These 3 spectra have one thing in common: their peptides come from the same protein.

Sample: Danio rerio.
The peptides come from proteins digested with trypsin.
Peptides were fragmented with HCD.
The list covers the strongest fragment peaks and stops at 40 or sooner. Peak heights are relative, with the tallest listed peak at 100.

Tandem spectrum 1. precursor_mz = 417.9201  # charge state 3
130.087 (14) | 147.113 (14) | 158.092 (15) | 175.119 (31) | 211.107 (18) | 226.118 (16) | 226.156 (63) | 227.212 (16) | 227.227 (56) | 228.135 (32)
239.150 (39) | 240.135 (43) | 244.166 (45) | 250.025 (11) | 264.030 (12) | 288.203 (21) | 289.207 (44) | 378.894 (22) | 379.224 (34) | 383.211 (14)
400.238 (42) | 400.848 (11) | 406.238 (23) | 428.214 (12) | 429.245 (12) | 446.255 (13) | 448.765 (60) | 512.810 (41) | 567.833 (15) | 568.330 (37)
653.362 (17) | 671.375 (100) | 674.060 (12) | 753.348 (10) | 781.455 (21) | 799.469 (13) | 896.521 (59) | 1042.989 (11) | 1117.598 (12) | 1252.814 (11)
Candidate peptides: {"VQKPKPQTTPK": "99%"}
Fragment matches: y1-17 at 130.087 | y1 at 147.113 | b2-17 at 211.107 | PQ internal at 226.118 | y2-18 at 226.156 | b2 at 228.135 | y2 at 244.166 | y7^2 at 400.238 | PQTT internal at 428.214 | y8^2 at 448.765 | y9^2 at 512.810 | y10-18^2 at 567.833 | y10-17^2 at 568.330 | y6-18 at 653.362 | y6 at 671.375 | y7-18 at 781.455 | y7 at 799.469 | y8 at 896.521

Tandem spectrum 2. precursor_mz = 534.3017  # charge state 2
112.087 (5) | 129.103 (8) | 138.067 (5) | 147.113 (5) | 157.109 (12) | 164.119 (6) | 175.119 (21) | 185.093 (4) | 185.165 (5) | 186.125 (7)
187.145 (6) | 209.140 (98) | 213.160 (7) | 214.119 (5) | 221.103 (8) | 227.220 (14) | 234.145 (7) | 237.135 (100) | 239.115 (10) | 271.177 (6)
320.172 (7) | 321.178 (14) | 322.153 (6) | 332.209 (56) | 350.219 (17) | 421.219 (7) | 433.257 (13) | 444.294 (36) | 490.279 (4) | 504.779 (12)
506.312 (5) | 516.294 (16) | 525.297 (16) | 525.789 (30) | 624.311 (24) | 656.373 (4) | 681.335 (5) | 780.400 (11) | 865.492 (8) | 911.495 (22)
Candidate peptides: {"RPSAPDGVIR": "99%"}
Fragment matches: R-17 immonium at 112.087 | y1-18 at 157.109 | y1 at 175.119 | PS internal at 185.093 | VI-28 internal at 185.165 | VI internal at 213.160 | b2-17 at 237.135 | y2-17 at 271.177 | y4 at 444.294 | p-18^2 at 525.297 | p-17^2 at 525.789 | b6 at 624.311 | y6 at 656.373 | b7 at 681.335 | b8 at 780.400 | y9 at 911.495

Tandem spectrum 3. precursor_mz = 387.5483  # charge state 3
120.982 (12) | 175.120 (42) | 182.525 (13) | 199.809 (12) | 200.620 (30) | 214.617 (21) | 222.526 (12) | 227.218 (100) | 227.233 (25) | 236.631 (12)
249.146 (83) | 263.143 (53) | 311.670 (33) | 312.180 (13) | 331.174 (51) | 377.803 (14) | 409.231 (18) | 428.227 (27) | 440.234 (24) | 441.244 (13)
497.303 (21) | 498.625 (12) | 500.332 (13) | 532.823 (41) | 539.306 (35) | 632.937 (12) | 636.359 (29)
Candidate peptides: {"SSRPPPVQHR": "99%"}
Fragment matches: y1 at 175.120 | b4^2 at 214.617 | b5^2 at 263.143 | b6^2 at 311.670 | y2 at 312.180 | b3 at 331.174 | b4 at 428.227 | y3 at 440.234 | y4 at 539.306 | y5 at 636.359

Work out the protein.
Hi37 (si:ch211-114c12.2, Q6DRQ1).

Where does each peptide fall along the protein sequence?
SSRPPPVQHR (108-117), VQKPKPQTTPK (388-398), RPSAPDGVIR (553-562).

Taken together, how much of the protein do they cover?
5% (31 of 613 residues).